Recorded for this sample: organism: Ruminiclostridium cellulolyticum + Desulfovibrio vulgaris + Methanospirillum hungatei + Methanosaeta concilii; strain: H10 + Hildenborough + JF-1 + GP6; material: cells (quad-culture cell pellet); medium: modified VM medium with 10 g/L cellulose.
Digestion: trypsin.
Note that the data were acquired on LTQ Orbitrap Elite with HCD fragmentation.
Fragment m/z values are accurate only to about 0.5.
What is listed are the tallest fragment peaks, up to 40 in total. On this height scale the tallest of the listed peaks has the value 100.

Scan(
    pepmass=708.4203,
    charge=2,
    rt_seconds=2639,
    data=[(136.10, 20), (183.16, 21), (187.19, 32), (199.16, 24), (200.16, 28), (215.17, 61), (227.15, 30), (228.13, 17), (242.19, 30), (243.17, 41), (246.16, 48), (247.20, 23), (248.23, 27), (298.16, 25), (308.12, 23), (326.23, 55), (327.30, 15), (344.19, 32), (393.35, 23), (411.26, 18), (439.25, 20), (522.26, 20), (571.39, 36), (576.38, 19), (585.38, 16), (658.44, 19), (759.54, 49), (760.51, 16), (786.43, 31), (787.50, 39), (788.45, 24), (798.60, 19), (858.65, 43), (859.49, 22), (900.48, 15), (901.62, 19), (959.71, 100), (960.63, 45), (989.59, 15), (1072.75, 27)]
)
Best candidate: ELTITVTSPLITK, probability 0.99
Mass error: -1.6 ppm
Matched intensity: 50%
Source protein: HYR domain-containing protein (Ccel_3197, B8I0G1)
Residues: 348-360
Observed mass: 1414.826 Da
Residues whose order the peaks leave open: E1-L2, P9-I11, T12-K13
Peaks accounted for:
m/z 215.17: a2
m/z 243.17: b2
m/z 248.23: y2
m/z 326.23: b3-H2O
m/z 344.19: b3
m/z 439.25: b4-H2O
m/z 571.39: y5
m/z 658.44: y6
m/z 759.54: y7
m/z 760.51: y7 13C
m/z 858.65: y8
m/z 859.49: y8 13C
m/z 959.71: y9
m/z 960.63: y9 13C
m/z 1072.75: y10